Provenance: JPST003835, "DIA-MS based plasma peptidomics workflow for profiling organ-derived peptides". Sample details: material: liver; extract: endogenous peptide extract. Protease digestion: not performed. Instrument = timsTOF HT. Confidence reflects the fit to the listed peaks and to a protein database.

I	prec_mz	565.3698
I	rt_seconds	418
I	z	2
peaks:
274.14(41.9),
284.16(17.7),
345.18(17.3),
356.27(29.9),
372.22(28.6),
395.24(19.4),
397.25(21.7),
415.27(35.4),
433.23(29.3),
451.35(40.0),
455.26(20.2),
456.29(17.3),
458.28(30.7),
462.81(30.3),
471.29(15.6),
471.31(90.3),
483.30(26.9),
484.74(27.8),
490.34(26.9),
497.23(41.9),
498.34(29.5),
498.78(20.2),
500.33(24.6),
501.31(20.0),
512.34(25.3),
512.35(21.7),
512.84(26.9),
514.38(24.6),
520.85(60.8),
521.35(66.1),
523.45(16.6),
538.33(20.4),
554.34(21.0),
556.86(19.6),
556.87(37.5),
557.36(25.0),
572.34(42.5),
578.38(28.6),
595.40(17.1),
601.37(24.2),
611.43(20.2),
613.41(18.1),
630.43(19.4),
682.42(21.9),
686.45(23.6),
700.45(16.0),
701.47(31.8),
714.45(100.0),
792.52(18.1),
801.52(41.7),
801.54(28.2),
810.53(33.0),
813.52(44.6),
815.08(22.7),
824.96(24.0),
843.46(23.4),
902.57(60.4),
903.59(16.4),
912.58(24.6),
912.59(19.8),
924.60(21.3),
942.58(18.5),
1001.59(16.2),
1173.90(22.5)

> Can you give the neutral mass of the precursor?
1128.725 Da, i.e. (m/z − 1.00728) × 2.

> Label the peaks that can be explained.
* 801.52 = y8
* 902.57 = y9 +T
* 501.31 = b5
* 572.34 = b6 +A
* 700.45 = b7 +K
* 471.31 = b9(2+) +KL
* 520.85 = b10(2+) +V
* 554.34 = b6-H2O
* 682.42 = b7-H2O
* 810.53 = b8-H2O
* 924.60 = b9-NH3
* 512.34 = b10-NH3(2+)
* 556.86 = prec-NH3(2+)
* 274.14 = int(TTA)
* 345.18 = int(TTAA)
* 372.22 = int(TAAK)
* 512.84 = b10-NH3(2+)+i
* 521.35 = b10(2+)+i

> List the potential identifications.
KVTTAAKKLVA
How sure: firm
Other contenders: none

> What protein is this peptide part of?
Peroxisomal 2,4-dienoyl-CoA reductase [(3E)-enoyl-CoA-producing] (Decr2, Q9WV68), residues 64 to 74.

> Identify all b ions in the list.
b5, b6, b7, b9 and b10.

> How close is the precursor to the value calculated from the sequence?
The theoretical value, m/z 565.3688, yields a relative error of +1.8 ppm.